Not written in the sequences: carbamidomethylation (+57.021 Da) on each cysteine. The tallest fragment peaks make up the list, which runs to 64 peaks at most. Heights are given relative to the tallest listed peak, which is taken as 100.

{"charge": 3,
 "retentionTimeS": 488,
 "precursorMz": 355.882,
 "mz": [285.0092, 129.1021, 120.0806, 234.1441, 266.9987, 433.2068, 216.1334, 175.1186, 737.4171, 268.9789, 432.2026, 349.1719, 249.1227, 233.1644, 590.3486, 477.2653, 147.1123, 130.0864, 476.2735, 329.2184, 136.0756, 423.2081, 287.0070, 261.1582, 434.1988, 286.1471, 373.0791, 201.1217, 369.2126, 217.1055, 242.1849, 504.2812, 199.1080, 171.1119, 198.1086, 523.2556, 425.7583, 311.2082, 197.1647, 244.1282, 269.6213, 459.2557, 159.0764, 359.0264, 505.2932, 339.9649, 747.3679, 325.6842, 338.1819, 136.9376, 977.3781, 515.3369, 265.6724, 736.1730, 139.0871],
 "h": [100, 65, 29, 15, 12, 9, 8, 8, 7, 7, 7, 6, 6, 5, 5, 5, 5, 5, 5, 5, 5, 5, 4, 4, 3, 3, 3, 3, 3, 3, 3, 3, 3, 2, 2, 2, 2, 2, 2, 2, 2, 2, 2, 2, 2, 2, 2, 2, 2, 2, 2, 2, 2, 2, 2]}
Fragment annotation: 147.1123 is y1+, 234.1441 is y2+, 349.1719 is y3+, 477.2653 is y4+, 590.3486 is y5+, 737.4171 is y6+, 369.2126 is y6++, 425.7583 is y7++, 216.1334 is b2+, 329.2184 is b3+, 129.1021 is y1-H2O+, 130.0864 is y1-NH3+, 199.1080 is b2-NH3+, 311.2082 is b3-H2O+, 459.2557 is b4-NH3+, 504.2812 is internal FLKD, 120.0806 is F immonium
ID: SKIFLKDSK
Confidence in the match: 99%
Mods: none; Molecular formula: C49H84N12O14; Calculated mass: 1064.6230 Da; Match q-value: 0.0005; Neutral mass: 1064.624 Da; Stretches of unproven order: S1-K2

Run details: enzyme=trypsin. Data acquired on Q Exactive HF.